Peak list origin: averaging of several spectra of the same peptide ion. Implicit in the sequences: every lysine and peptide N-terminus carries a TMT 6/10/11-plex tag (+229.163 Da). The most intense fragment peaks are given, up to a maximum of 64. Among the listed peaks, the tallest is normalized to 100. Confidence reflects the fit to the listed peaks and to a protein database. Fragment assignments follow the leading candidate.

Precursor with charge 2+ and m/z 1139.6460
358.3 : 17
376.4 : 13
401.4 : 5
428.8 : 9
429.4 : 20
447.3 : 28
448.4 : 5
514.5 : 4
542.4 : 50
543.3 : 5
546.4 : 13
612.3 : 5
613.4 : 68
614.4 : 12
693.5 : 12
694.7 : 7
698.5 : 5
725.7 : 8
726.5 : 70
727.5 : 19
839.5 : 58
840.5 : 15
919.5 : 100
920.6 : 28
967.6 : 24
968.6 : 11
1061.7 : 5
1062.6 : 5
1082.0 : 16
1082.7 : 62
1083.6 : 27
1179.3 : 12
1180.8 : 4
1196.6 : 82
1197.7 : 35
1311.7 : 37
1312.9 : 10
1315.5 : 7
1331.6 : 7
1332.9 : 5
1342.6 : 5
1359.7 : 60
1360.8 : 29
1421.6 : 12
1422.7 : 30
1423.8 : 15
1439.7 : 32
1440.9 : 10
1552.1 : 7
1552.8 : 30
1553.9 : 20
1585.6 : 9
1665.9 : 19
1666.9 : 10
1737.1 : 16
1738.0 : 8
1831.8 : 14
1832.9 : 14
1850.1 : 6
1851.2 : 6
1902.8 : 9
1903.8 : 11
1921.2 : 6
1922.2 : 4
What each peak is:
376.4 y1 +K
447.3 y2 +A
546.4 y3 +V
693.5 y4 +F
919.5 y6 +PE
1196.6 y8 +NY
1311.7 y9 +D
1439.7 y10 +Q
1552.8 y11 +L
1665.9 y12 +L
1737.1 y13 +A
1850.1 y14 +L
1921.2 y15 +A
358.3 b1 +Q
542.4 b3 +AL
613.4 b4 +A
726.5 b5 +L
839.5 b6 +L
967.6 b7 +Q
1359.7 b10 +DNY
1585.6 b12 +PE
1831.8 b14 +FV
1902.8 b15 +A
1421.6 y10-H2O
1422.7 y10-NH3
1342.6 b10-NH3
401.4 a2
514.5 a3
698.5 a5
429.4 b2 or y2-H2O
1082.7 y7 or b8
448.4 y2 M+1
543.3 b3 M+1
614.4 b4 M+1
727.5 b5 M+1
840.5 b6 M+1
920.6 y6 M+1
968.6 b7 M+1
1197.7 y8 M+1
1312.9 y9 M+1
1360.8 b10 M+1
1423.8 y10-NH3 M+1
1440.9 y10 M+1
1553.9 y11 M+1
1666.9 y12 M+1
1738.0 y13 M+1
1832.9 b14 M+1
1851.2 y14 M+1
1922.2 y15 M+1
Interpretation: QALALLQDNYPEFVAK (99%)
Modified residues: only the fixed ones
Monoisotopic mass: 2277.2775 Da
Explained intensity: 90%
Residues the ladder does not order: N9-Y10, P11-E12

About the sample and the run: The sample was taken from Zea mays. The peptide ions were fragmented by CID. Fragment m/z values are accurate only to about 0.5.